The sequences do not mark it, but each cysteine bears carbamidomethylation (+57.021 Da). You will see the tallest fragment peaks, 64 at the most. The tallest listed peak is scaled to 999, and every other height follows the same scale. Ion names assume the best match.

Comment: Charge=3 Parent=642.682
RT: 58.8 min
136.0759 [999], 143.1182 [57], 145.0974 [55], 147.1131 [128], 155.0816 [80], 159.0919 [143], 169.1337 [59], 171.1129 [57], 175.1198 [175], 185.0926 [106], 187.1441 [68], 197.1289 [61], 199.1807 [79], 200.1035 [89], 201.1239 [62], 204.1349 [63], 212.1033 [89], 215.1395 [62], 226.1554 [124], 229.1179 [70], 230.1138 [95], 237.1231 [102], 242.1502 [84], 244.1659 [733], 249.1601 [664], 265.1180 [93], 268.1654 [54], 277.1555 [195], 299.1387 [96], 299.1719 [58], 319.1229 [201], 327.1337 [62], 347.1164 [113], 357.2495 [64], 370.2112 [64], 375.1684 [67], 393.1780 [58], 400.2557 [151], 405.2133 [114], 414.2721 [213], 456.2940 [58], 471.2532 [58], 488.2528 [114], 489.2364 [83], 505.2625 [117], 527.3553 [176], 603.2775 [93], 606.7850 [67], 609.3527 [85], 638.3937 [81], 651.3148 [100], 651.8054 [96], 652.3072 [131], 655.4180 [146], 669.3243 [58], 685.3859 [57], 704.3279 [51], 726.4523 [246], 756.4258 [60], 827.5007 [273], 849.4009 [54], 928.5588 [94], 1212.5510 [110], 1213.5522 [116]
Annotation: 147.1131 is y1 +K, 244.1659 is y2 +P, 357.2495 is y3 +L, 414.2721 is y4 +G, 527.3553 is y5 +I, 655.4180 is y6 +Q, 726.4523 is y7 +A, 827.5007 is y8 +T, 277.1555 is b2 +YI, 405.2133 is b3 +Q, 669.3243 is b5 +TY, 226.1554 is y2-H2O, 638.3937 is y6-NH3, 488.2528 is b4-H2O, 489.2364 is b4-NH3, 651.3148 is b5-H2O, 249.1601 is a2, 143.1182 is internal-IG-CO, 171.1129 is internal-IG, 200.1035 is internal-AQ, 201.1239 is internal-LD-CO, 212.1033 is internal-QT-H2O, 229.1179 is internal-LD, 230.1138 is internal-QT, 237.1231 is internal-TY-CO, 242.1502 is internal-IQ, 265.1180 is internal-TY, 268.1654 is internal-GLP, 299.1719 is internal-QIG, 370.2112 is internal-AQIG, 375.1684 is internal-QTY-H2O, 393.1780 is internal-QTY, 136.0759 is immonium Y
Likeliest peptide: YIQTYLDTTTAQIGLPK
Reliability: very strong, 99%
Close rivals: none in contention
Mods: none
Calculated monoisotopic mass: 1925.0146 Da
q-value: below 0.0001
Precursor neutral mass: 1925.024 Da
Residues the ladder does not order: Y1-I2, T4-Y5, L6-T9

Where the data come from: Proteolysis: trypsin. Note that fragmentation was by HCD.